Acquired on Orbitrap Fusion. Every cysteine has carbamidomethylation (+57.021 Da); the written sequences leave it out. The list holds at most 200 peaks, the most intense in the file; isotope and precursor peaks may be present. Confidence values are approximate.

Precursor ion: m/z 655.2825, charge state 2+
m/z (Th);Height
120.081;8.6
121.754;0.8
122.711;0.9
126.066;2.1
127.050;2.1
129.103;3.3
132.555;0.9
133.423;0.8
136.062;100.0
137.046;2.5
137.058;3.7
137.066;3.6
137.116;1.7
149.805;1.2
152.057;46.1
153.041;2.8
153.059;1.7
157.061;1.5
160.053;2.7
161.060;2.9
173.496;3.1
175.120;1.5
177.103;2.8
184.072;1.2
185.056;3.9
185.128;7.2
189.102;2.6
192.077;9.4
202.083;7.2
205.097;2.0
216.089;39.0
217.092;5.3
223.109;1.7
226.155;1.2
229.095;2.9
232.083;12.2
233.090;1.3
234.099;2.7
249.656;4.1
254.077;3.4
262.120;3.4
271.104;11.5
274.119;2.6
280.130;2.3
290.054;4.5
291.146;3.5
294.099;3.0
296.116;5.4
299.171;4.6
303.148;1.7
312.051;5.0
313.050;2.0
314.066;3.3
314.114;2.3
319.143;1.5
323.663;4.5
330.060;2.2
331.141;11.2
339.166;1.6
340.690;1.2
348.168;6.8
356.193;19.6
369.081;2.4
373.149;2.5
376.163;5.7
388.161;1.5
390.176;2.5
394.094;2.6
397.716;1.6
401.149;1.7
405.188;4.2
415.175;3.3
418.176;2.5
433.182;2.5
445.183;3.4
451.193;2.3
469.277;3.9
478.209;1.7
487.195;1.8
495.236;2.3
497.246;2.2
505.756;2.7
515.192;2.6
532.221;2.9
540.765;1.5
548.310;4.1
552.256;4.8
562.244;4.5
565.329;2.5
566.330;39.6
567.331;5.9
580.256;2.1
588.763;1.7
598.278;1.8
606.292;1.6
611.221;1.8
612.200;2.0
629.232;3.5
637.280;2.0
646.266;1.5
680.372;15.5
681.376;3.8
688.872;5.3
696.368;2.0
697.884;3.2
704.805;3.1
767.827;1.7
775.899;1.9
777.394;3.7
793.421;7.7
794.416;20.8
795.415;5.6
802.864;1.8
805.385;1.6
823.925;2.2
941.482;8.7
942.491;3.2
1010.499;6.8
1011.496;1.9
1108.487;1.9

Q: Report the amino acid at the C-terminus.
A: Arginine, R.

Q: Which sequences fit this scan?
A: SNS(ph)FNNPLGNR(+10)
Confidence: 0.99

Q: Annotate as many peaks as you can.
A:
566.330 → y_5+
794.416 → y_7+
356.193 → y_3+
680.372 → y_6+
271.104 → b_3-H3PO4+
941.482 → y_8+
120.081 → imm(F)
185.128 → y_1+
202.083 → b_2+
1010.499 → y_9-H3PO4+
567.331 → y_5+ iso1
376.163 → internal FNN
795.415 → y_7+ iso1
299.171 → y_2+
185.056 → b_2-NH3+
469.277 → y_4+
681.376 → y_6+ iso1
777.394 → y_7-NH3+
942.491 → y_8+ iso1
532.221 → b_5-H3PO4+
505.756 → y_9-H3PO4++
418.176 → b_4-H3PO4+
369.081 → b_3+
1011.496 → y_9-H3PO4+ iso1
1108.487 → y_9+
397.716 → y_7++
606.292 → precursor-H3PO4++
339.166 → y_3-NH3+
340.690 → y_6++
184.072 → b_2-H2O+